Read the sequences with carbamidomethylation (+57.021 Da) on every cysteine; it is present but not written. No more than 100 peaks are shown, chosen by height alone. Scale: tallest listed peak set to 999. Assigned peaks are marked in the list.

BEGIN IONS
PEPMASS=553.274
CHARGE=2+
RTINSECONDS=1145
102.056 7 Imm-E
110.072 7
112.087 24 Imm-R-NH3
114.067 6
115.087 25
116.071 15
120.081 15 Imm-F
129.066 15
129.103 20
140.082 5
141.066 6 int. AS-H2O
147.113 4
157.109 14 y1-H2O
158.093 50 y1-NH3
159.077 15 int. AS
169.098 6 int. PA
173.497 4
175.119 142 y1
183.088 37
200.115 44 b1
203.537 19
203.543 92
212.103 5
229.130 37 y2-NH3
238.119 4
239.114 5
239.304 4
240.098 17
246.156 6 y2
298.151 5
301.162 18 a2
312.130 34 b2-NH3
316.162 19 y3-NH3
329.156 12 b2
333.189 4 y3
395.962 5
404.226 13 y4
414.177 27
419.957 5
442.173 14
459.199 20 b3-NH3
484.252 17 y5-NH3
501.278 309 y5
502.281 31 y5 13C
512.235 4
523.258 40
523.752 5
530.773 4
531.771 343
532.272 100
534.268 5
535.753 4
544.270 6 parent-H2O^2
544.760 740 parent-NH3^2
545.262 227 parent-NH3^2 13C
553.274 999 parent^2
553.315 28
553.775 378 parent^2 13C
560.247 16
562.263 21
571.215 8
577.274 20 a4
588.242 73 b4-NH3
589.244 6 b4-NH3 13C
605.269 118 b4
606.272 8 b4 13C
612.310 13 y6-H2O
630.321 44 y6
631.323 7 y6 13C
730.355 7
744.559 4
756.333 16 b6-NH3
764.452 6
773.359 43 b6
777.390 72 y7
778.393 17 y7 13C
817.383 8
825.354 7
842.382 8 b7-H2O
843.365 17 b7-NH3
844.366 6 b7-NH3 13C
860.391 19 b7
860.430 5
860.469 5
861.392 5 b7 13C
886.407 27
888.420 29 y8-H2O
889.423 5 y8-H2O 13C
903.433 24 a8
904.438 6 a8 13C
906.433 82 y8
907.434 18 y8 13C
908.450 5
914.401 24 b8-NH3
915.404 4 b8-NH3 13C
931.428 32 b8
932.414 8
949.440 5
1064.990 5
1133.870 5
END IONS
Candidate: [+43.0058]-REFEPASAR 99%
Mods: carbamylation on the N-terminus
Calculated monoisotopic mass: 1104.5312 Da
Share of listed intensity explained: 79%
Cleavages seen: 8 of 8
Protein match: Ubiquitin carboxyl-terminal hydrolase 39 (USP39, Q53GS9)
Residues: 52-60
Protein's organism: Homo sapiens
Precursor neutral mass: 1104.533 Da

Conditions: Organism: Homo sapiens. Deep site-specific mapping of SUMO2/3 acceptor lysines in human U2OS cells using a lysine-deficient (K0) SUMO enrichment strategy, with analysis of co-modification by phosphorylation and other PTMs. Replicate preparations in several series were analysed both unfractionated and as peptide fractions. Recorded for this sample: strain: U2OS; material: cells; method: Q Exactive HF. The digestion used trypsin. Ion dissociation was performed by HCD.